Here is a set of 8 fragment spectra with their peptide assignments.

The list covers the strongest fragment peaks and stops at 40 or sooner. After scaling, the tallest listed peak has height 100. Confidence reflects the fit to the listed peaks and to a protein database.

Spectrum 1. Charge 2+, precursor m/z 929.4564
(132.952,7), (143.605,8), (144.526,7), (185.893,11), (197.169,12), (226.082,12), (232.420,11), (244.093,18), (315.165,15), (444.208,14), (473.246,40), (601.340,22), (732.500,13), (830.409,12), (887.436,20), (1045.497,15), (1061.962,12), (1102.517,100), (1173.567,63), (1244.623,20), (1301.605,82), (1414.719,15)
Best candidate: SLNELGAAGGTGGGDNQLAR, 90%
Calculated monoisotopic mass: 1856.8977 Da | Precursor mass error: +0.3 ppm | Share of listed intensity explained: 73% | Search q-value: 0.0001 | Protein match: Eukaryotic translation initiation factor 4E transporter-like isoform X1 (LOC113502900, A0A7E5WID0) | Protein positions: 920-939 | Organism: Trichoplusia ni
Annotated peaks: 226.08 internal-NE-18 | 244.09 internal-NE | 315.17 b(3) | 444.21 b(4) | 601.34 y(5) | 830.41 y(8) | 887.44 y(9) | 1045.50 y(11) | 1102.52 y(12) | 1173.57 y(13) | 1301.61 y(15) | 1414.72 y(16)

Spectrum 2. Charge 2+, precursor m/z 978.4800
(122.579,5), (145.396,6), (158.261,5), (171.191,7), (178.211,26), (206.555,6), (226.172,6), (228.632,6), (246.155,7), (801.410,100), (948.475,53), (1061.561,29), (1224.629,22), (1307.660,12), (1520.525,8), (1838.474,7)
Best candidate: ITNQQM(ox)YLFPSLEEAR, 90%
Calculated monoisotopic mass: 1954.9459 Da | Precursor mass error: -0.2 ppm | Share of listed intensity explained: 73% | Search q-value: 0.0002
Annotated peaks: 246.16 y(2) | 801.41 y(7) | 948.48 y(8) | 1061.56 y(9) | 1224.63 y(10) | 1307.66 y(11)-64

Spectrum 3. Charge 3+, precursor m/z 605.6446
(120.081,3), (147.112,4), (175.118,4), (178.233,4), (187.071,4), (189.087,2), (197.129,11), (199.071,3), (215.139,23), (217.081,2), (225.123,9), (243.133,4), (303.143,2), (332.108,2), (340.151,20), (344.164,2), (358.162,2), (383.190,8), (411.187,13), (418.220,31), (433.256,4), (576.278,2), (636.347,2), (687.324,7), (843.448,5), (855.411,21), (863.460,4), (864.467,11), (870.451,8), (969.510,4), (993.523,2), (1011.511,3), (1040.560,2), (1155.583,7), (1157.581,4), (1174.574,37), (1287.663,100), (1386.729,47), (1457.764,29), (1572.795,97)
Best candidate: ELDAVLYRPAPGDWGR, 99%
Calculated monoisotopic mass: 1813.9111 Da | Precursor mass error: +0.5 ppm | Share of listed intensity explained: 84% | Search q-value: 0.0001 | Protein match: Bromodomain and WD repeat-containing protein 3 (LOC113505718, A0A7E5WUW7) | Protein positions: 1037-1052 | Organism: Trichoplusia ni
Annotated peaks: 175.12 y(1) | 187.07 internal-DA | 215.14 a(2) | 225.12 b(2)-18 | 243.13 b(2) | 340.15 b(3)-18 | 344.16 y(6)^2 | 358.16 b(3) | 411.19 b(4)-18 | 418.22 y(3) | 433.26 internal-LYR | 687.32 y(6) | 843.45 y(15)^2 | 855.41 y(8) | 1011.51 y(9) | 1174.57 y(10) | 1287.66 y(11) | 1386.73 y(12) | 1457.76 y(13) | 1572.80 y(14)

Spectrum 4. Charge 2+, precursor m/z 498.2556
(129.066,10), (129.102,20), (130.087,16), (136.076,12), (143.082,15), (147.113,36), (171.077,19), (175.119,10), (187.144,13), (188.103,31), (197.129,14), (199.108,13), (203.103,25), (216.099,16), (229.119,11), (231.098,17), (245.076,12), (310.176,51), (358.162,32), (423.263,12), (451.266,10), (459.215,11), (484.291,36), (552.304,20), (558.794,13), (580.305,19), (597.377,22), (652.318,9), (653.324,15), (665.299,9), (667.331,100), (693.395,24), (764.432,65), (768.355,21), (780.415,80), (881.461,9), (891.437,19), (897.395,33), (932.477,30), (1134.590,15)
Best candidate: NTLDELYK, 99%
Calculated monoisotopic mass: 994.4971 Da | Precursor mass error: -0.5 ppm | Share of listed intensity explained: 49% | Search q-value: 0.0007 | Protein match: Uncharacterized aarF domain-containing protein kinase 1 (LOC113497928, A0A7E5VYX2) | Protein positions: 130-137 | Organism: Trichoplusia ni
Annotated peaks: 129.10 y(1)-18 | 130.09 y(1)-17 | 136.08 immonium Y | 147.11 y(1) | 188.10 a(2) | 216.10 b(2) | 229.12 internal-LD | 245.08 internal-DE | 310.18 y(2) | 358.16 internal-LDE | 423.26 y(3) | 552.30 y(4) | 667.33 y(5) | 780.42 y(6) | 881.46 y(7)

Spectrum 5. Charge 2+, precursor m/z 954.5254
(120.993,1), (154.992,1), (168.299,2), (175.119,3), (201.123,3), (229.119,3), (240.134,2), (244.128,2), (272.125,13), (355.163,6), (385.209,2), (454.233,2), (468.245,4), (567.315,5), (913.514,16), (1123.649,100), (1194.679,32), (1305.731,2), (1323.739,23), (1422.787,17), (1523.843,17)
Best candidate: DGVLTVEAPLPQLAITDR, 90%
Calculated monoisotopic mass: 1907.0364 Da | Precursor mass error: -0.1 ppm | Share of listed intensity explained: 94% | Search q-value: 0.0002
Annotated peaks: 175.12 y(1) | 201.12 internal-TV | 229.12 internal-VE | 244.13 a(3) | 272.13 b(3) | 385.21 b(4) | 468.25 b(5)-18 | 567.32 b(6)-18 | 913.51 y(8) | 1123.65 y(10) | 1194.68 y(11) | 1323.74 y(12) | 1422.79 y(13) | 1523.84 y(14)

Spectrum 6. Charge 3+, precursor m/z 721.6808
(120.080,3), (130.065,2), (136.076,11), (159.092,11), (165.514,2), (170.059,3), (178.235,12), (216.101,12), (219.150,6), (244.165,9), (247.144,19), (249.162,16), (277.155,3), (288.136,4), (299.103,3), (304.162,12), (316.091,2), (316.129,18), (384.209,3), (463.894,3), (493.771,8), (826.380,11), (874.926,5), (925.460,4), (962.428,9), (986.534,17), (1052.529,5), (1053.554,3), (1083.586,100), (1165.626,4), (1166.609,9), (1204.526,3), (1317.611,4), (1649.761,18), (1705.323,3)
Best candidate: WEVVANFLNQHGTFTDER, 90%
Calculated monoisotopic mass: 2162.0181 Da | Precursor mass error: +1.1 ppm | Share of listed intensity explained: 24% | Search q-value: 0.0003 | Protein match: DnaJ homolog subfamily C member 2 (LOC113502036, A0A7E5WEU6) | Protein positions: 458-475 | Organism: Trichoplusia ni
Annotated peaks: 120.08 immonium F | 159.09 immonium W | 288.14 a(2) | 304.16 y(2) | 316.13 b(2) | 874.93 y(15)^2 | 962.43 y(8) | 1204.53 y(10) | 1317.61 y(11) | 1649.76 y(14)

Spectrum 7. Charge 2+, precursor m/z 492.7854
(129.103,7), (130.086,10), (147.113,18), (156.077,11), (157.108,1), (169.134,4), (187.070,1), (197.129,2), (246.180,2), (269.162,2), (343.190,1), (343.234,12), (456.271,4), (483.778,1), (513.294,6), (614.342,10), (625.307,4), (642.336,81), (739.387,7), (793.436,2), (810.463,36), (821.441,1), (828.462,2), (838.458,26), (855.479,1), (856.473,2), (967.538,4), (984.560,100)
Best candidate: RWLGEPVK, 99%
Calculated monoisotopic mass: 983.5553 Da | Precursor mass error: +1.0 ppm | Share of listed intensity explained: 93% | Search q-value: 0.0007
Annotated peaks: 129.10 y(1)-18 | 130.09 y(1)-17 | 147.11 y(1) | 169.13 internal-PV-28 | 187.07 internal-GE | 197.13 internal-PV | 246.18 y(2) | 343.19 b(2) | 343.23 y(3) | 456.27 b(3) | 483.78 p-18^2 | 513.29 b(4) | 614.34 a(5) | 625.31 b(5)-17 | 642.34 b(5) | 739.39 b(6) | 810.46 a(7) | 828.46 y(7) | 838.46 b(7) | 984.56 p

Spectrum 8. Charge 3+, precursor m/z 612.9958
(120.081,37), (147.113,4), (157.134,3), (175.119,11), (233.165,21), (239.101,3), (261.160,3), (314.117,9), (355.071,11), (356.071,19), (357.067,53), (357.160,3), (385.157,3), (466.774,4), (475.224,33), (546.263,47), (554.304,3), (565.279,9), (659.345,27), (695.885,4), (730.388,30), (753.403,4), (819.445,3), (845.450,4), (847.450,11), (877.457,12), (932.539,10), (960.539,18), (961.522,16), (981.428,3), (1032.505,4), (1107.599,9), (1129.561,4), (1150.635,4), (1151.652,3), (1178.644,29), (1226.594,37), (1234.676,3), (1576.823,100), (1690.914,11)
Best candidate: FLADRPFLFALAGQDR, 99%
Calculated monoisotopic mass: 1835.9683 Da | Precursor mass error: -1.5 ppm | Share of listed intensity explained: 68% | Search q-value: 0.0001 | Protein match: Antichymotrypsin-2-like isoform X8 (LOC113492637, A0A7E5VCK0) | Protein positions: 388-403 | Organism: Trichoplusia ni
Annotated peaks: 120.08 immonium F | 175.12 y(1) | 233.17 a(2) | 261.16 b(2) | 475.22 y(4) | 546.26 y(5) | 554.30 b(9)^2 | 659.35 y(6) | 695.89 y(12)^2 | 730.39 y(7) | 753.40 y(13)^2 | 845.45 y(15)^2 | 847.45 b(7) | 877.46 y(8) | 932.54 a(8) | 960.54 b(8) | 1107.60 b(9) | 1150.64 a(10) | 1178.64 b(10) | 1234.68 y(11) | 1576.82 y(14)

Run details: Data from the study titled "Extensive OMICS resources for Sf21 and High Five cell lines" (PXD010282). Organisms in this study: Spodoptera frugiperda and Trichoplusia ni. The proteins underwent trypsin digestion. Multiply charged fragments may be listed at their singly charged m/z, since the data were charge-deconvoluted.